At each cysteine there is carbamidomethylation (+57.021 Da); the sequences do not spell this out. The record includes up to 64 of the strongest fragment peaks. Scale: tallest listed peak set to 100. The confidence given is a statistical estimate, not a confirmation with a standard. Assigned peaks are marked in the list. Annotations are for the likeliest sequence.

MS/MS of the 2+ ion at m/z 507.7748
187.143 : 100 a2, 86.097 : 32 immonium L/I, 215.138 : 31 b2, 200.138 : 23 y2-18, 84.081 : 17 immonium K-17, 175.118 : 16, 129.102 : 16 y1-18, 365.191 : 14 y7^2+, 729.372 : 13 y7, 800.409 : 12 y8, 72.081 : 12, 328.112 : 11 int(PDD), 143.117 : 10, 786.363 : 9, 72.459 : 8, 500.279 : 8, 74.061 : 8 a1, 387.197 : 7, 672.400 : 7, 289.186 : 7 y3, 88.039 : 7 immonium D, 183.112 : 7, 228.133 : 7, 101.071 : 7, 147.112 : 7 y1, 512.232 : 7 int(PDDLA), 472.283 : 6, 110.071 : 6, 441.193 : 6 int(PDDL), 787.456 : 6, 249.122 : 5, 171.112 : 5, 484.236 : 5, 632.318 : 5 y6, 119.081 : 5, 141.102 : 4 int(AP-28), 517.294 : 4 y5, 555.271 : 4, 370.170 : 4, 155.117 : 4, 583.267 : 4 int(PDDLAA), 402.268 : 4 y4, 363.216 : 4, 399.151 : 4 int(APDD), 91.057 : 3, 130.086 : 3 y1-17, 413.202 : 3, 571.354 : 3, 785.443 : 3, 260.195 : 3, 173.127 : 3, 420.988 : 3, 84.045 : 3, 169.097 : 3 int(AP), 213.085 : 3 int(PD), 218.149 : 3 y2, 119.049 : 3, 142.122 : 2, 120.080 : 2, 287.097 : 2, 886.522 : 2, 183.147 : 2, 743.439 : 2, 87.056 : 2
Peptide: TIAPDDLAAK (secure)
Elemental formula: C44H75N11O16
Theoretical neutral mass: 1013.5393 Da
Mass error: -4.2 ppm
Bond coverage: 8 of 9
Organism: Nitrospira moscoviensis
Measured neutral mass: 1013.535 Da

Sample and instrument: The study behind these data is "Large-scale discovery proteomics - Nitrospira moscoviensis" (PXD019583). Source organism: Nitrospira moscoviensis. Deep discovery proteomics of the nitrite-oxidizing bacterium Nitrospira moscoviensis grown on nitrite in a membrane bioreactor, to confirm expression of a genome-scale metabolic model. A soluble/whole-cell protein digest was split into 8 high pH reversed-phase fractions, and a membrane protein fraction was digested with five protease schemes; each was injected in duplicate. Experimental condition: run type: fraction series; strain: M-1; genome: NZ_CP011801.1; material: cells; medium: NOB mineral salts medium with nitrite; setting: membrane bioreactor, steady state; extract: soluble protein fraction, high pH reversed-phase fractionated; fraction: high pH fraction 8. Protease: trypsin. The mass spectrometer was Q Exactive.